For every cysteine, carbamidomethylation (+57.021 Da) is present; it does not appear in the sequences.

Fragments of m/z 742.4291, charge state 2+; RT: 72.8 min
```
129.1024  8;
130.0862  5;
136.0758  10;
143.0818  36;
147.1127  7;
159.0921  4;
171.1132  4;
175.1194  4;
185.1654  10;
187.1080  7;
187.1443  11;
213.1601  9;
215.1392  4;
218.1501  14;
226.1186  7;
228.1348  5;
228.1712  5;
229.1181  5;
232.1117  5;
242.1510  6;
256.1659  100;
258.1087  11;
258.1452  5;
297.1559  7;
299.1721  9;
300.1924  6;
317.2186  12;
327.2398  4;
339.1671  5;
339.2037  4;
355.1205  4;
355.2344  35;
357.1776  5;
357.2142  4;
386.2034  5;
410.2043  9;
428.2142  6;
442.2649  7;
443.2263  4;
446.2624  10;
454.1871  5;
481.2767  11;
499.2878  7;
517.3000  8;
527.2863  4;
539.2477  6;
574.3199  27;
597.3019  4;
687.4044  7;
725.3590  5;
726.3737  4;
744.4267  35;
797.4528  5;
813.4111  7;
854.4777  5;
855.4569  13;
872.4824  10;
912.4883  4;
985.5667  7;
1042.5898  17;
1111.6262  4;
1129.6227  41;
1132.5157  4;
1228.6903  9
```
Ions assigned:
m/z 147.1127: y1 +K
m/z 218.1501: y2 +A
m/z 317.2186: y3 +V
m/z 446.2624: y4 +E
m/z 517.3000: y5 +A
m/z 574.3199: y6 +G
m/z 687.4044: y7 +L
m/z 744.4267: y8 +G
m/z 872.4824: y9 +Q
m/z 985.5667: y10 +L
m/z 1042.5898: y11 +G
m/z 1129.6227: y12 +S
m/z 1228.6903: y13 +V
m/z 143.0818: b1 +(carb)-V
m/z 256.1659: b2 +L
m/z 355.2344: b3 +V
m/z 442.2649: b4 +S
m/z 499.2878: b5 +G
m/z 797.4528: b8 +LQG
m/z 129.1024: y1-H2O
m/z 130.0862: y1-NH3
m/z 300.1924: y3-NH3
m/z 854.4777: y9-H2O
m/z 855.4569: y9-NH3
m/z 481.2767: b5-H2O
m/z 228.1712: a2
m/z 327.2398: a3
m/z 171.1132: GL internal
m/z 185.1654: LV-CO internal
m/z 187.1080: VS internal
m/z 213.1601: LV internal
m/z 228.1348: GLG internal
m/z 229.1181: EV internal
m/z 242.1510: LQ internal
m/z 258.1087: GAE internal
m/z 258.1452: SGL internal
m/z 299.1721: GLQ internal
m/z 357.1776: GAEV internal
m/z 357.2142: LVSG internal
m/z 386.2034: SGLQ internal
Sequence: (carb)-VLVSGLQGLGAEVAK [0.99]
Modified residues: carbamylation on the N-terminus
Formula: C65H114N18O21
Calculated mass: 1482.8406 Da
Error: +2.1 ppm

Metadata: Taxon: Homo sapiens. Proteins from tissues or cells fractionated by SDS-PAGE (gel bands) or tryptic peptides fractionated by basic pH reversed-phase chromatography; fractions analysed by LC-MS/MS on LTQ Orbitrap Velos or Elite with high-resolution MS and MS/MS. Sample details: clinical group: histologically normal; time: adult; material: monocytes; extract: basic reversed-phase peptide fractionation; method: basic reversed-phase fractionation, LTQ Orbitrap Elite; fraction: 02. Digestion was done with trypsin. Fragmentation type: HCD.